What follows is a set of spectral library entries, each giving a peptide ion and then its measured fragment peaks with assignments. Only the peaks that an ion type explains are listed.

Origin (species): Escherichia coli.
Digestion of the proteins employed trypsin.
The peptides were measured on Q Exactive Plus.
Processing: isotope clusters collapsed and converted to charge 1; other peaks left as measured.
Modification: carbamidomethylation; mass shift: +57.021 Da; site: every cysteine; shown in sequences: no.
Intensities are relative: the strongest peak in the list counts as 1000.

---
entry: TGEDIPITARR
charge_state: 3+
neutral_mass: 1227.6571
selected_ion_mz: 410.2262
mz_array: [102.055,131.081,159.076,175.119,187.072,302.099,348.710,503.304,696.417,713.440,826.525,941.551,1052.580,1070.587,1127.617]
intensity_array: [67,139,237,88,35,66,29,21,88,759,826,501,98,366,1000]
label: ["imm(E)","a2","b2","y1","int. GE","int. GED","y6-NH3++","y4","y6-NH3","y6","y7","y8","y9-H2O","y9","y10"]
Conf.: 0.99